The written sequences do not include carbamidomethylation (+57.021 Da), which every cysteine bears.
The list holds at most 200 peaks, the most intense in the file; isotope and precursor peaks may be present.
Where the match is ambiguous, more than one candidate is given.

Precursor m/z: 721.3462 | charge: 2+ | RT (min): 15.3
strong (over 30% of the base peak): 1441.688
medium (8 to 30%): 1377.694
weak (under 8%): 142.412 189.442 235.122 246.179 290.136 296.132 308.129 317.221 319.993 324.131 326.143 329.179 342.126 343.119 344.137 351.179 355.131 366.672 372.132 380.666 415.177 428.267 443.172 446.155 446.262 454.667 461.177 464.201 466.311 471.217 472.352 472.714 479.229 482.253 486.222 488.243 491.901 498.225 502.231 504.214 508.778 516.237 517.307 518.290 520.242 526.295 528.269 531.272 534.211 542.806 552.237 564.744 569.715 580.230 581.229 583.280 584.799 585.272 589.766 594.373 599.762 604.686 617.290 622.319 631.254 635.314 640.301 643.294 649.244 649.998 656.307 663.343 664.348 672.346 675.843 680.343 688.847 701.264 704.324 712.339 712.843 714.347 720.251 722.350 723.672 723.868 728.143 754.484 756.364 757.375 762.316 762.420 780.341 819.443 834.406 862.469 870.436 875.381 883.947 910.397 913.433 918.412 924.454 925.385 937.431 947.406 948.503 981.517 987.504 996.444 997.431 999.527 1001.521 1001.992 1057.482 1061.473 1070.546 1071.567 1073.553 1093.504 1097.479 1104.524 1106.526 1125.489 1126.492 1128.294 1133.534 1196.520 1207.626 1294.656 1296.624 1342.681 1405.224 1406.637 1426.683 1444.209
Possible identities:
#1 M(+15.99)SHAHPTFAEAVK (99%)
PTMs: oxidation on M1
Calculated monoisotopic mass: 1440.6820 Da
Precursor error: -2.9 ppm
Intensity explained: 70%
Precursor neutral mass: 1440.678 Da
Assignments: 1441.688 prec, 1196.520 b11, 1207.626 y11, 862.469 y8, 1125.489 b10, 580.230 b5, 443.172 b4, 996.444 b9, 999.527 y9, 712.843 prec-NH3^2, 552.237 a5, 1294.656 y12, 581.229 b5 M+1, 246.179 y2, 516.237 b5-CH4SO, 317.221 y3, 415.177 a4, 446.262 y4, 380.666 b7-H2O^2, 712.339 prec-H2O^2, 1126.492 b10 M+1, 372.132 b3, 981.517 y9-H2O, 344.137 a3

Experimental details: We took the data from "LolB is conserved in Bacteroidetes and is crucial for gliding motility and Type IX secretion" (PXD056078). Biological source: Flavobacterium johnsoniae. The protease used was trypsin. The mass spectrometer was timsTOF Pro.